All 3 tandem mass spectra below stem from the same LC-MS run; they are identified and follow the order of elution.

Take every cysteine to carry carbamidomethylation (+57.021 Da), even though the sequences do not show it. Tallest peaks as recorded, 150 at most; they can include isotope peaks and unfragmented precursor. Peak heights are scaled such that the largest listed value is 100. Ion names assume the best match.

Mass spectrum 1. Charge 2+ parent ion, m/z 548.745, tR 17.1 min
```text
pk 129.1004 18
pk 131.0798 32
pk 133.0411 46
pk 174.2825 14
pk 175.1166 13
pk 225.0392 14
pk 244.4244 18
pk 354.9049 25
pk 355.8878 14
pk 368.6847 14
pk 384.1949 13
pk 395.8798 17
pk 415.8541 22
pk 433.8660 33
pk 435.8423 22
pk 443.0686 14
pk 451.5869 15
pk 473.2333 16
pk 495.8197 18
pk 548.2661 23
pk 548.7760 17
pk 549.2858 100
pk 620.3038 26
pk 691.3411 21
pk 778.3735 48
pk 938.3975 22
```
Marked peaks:
- y1, 175.1166
- y4, 473.2333
- y5, 620.3038
- y6, 691.3411
- y7, 778.3735
- y8, 938.3975
- a2, 131.0798
- immonium C(cam), 133.0411
Sequence: SACSAFNSPR
Confidence: very strong

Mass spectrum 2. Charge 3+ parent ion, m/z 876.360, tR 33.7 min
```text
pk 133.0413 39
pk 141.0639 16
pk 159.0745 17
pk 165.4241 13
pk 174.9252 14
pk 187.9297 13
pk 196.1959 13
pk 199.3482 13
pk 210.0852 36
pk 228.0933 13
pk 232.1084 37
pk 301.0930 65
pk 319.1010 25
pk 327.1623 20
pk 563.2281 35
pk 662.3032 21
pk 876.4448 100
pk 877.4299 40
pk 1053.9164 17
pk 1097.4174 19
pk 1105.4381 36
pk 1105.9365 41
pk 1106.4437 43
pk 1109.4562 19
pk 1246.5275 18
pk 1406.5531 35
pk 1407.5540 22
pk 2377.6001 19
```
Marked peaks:
- y5, 563.2281
- y6, 662.3032
- y10, 1109.4562
- y11, 1246.5275
- y12, 1406.5531
- y20++, 1105.4381
- b2, 159.0745
- b3, 319.1010
- b2-H2O, 141.0639
- b3-H2O, 301.0930
- immonium C(cam), 133.0413
- y20++ 13C, 1105.9365
- y20++ 13C2, 1106.4437
- y12 13C, 1407.5540
Sequence: GTCVSASNCANVCHNEGFVGGNCR
Confidence: strong

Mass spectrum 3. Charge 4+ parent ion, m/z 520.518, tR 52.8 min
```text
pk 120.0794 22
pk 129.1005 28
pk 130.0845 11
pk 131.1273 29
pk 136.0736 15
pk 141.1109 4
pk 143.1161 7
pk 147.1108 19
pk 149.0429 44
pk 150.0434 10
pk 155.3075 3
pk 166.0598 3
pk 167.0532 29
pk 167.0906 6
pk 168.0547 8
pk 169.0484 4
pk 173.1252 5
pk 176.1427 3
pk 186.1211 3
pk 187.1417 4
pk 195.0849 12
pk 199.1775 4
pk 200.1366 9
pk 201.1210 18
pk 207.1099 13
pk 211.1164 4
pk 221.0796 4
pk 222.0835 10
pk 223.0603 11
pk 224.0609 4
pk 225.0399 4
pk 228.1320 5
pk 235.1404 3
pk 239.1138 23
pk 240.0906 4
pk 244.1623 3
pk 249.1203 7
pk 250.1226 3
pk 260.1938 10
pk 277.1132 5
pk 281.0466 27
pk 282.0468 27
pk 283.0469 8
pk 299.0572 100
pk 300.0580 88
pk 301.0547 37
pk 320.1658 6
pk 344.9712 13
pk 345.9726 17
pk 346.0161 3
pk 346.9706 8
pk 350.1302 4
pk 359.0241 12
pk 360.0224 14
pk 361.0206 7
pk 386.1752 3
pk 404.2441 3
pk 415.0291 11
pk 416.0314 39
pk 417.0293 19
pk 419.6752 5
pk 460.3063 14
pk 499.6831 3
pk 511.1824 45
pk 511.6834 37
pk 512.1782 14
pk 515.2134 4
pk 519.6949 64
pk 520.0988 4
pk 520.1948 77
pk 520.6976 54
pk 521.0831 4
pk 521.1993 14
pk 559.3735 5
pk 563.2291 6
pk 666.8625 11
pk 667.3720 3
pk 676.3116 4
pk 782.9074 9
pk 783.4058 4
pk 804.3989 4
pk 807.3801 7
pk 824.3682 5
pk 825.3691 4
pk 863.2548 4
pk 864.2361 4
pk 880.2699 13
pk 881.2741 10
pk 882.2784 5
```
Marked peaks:
- y1, 147.1108
- y2, 260.1938
- y3++, 187.1417
- y4, 460.3063
- y5, 559.3735
- y14++, 782.9074
- b2, 239.1138
- b3, 386.1752
- b9++, 515.2134
- y1-H2O, 129.1005
- y1-NH3, 130.0845
- a2, 211.1164
- immonium F, 120.0794
- immonium Y, 136.0736
- y14++ 13C, 783.4058
Sequence: THFEAGDDRAKEYVSLLK
Confidence: very strong

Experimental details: Taxon: Arabidopsis thaliana. Peptides were produced with trypsin as the protease. Acquisition: HCD on Orbitrap Exploris 480.